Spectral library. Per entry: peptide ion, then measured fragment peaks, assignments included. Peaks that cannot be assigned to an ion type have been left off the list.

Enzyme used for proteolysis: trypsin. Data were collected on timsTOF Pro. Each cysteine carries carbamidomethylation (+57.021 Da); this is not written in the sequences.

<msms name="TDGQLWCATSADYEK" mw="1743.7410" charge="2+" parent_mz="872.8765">
<mz>258.144 274.101 374.164 384.148 402.160 439.217 487.248 497.231 498.217 515.243 554.246 607.246 615.755 625.277 673.329 701.321 712.310 764.839 813.360 843.340 861.348 884.396 914.373 932.391 1026.412 1044.425 1230.505 1343.596 1344.597 1511.653 1744.745</mz>
<intensity>3 4 4 7 22 16 21 7 14 29 5 5 4 10 7 25 34 6 19 3 15 36 4 3 5 100 69 12 15 7 31</intensity>
<ann>"y2-H2O" "b3" "a4" "b4-H2O" "b4" "y3" "a5" "b5-H2O" "b5-NH3" "b5" "y4" "y10-NH3²⁺" "y10²⁺" "y5" "a6" "b6" "y6" "y13²⁺" "y7" "b7-H2O" "b7" "y8" "b8-H2O" "b8" "y9-H2O" "y9" "y10" "y11" "y11 isotope" "y13-NH3" "precursor"</ann>
</msms>
Est. probability: 0.99

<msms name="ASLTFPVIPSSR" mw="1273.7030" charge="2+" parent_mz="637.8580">
<mz>310.212 355.194 373.205 429.205 446.233 492.277 502.261 520.278 542.290 559.315 658.384 755.437 884.489 902.504 1003.553</mz>
<intensity>1 9 4 6 16 1 2 1 1 8 6 100 1 14 10</intensity>
<ann>"int PVI" "b4-H2O" "b4" "y4-NH3" "y4" "a5" "b5-H2O" "b5" "y5-NH3" "y5" "y6" "y7" "y8-H2O" "y8" "y9"</ann>
</msms>
Est. probability: 0.99

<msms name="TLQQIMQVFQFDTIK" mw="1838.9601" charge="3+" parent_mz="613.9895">
<mz>325.185 361.248 370.206 373.186 443.258 471.254 476.272 538.229 554.794 556.339 566.326 567.311 584.336 623.339 715.374 733.378 734.376 751.391 804.409 843.438 898.463 997.528 1108.560</mz>
<intensity>5 13 7 11 8 15 16 7 6 11 25 17 37 28 18 10 13 48 10 6 100 35 6</intensity>
<ann>"b3-H2O" "y3" "int LQQ" "int QIM" "a4" "b4" "y4" "int FQFD" "y9-NH3²⁺" "a5" "b5-H2O" "b5-NH3" "b5" "y5" "b6" "y6-H2O" "y6-NH3" "y6" "y13-H2O²⁺" "b7" "y7" "y8" "y9-NH3"</ann>
</msms>
Est. probability: 0.99

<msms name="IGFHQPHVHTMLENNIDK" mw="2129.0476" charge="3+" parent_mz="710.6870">
<mz>237.132 262.137 285.134 455.235 470.212 527.271 568.792 583.297 598.782 603.301 604.963 634.306 648.312 648.822 653.985 732.351 829.902 830.409 845.435 916.474 976.474 1077.508 1078.518 1154.588 1214.581 1285.618 1547.762 1738.812 1755.840 1812.871 2016.971 2130.046</mz>
<intensity>5 4 3 8 3 6 3 20 4 8 21 3 4 4 6 3 3 4 6 14 7 3 3 8 16 8 23 6 17 14 21 100</intensity>
<ann>"int HV" "y2" "int FH" "b4" "int GFHQ" "b9²⁺" "b10-H2O²⁺" "b5" "y10-H2O²⁺" "y5" "y15³⁺" "b11-H2O²⁺" "y11-H2O²⁺" "y11-NH3²⁺" "y16³⁺" "y6" "y14-NH3²⁺" "y14-NH3²⁺ isotope" "y7" "b8" "y8" "y9" "y9 isotope" "b10" "y10" "b11" "y13" "b15-NH3" "b15" "y15" "y17" "precursor"</ann>
</msms>
Est. probability: 0.99